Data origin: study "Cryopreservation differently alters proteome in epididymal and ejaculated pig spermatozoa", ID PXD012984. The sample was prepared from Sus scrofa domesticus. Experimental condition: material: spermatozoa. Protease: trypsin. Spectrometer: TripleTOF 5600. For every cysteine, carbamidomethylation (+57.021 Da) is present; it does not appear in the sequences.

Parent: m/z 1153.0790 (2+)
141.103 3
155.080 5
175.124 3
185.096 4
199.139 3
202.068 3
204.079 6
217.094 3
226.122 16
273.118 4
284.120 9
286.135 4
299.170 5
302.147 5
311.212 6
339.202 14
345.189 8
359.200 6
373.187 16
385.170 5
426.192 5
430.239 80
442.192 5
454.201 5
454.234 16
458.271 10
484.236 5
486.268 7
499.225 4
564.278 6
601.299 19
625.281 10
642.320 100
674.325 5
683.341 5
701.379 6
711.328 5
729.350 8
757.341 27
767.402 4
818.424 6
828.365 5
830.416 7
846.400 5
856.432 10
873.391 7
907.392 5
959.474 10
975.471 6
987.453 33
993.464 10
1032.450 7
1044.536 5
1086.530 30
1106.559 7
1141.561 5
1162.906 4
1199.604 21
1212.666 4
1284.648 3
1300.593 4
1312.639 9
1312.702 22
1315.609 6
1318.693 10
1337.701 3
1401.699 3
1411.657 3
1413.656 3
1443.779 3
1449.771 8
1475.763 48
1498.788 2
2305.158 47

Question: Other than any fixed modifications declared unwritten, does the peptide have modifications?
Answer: No modifications to list.

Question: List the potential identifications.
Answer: FPGALDGATYILVMVDPDAPSR 99%

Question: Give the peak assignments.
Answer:
m/z 155.080: int(PG)
m/z 302.147: b3+
m/z 339.202: int(PGAL)
m/z 345.189: a4+
m/z 359.200: y3+
m/z 373.187: b4+
m/z 430.239: y4+
m/z 486.268: b5+
m/z 601.299: b6+
m/z 642.320: y6+
m/z 729.350: b8+
m/z 757.341: y7+
m/z 830.416: b9+
m/z 856.432: y8+
m/z 975.471: b10-H2O+
m/z 987.453: y9+
m/z 993.464: b10+
m/z 1086.530: y10+
m/z 1106.559: b11+
m/z 1199.604: y11+
m/z 1312.702: y12+
m/z 1318.693: b13+
m/z 1449.771: b14+
m/z 1475.763: y13+
m/z 2305.158: precursor+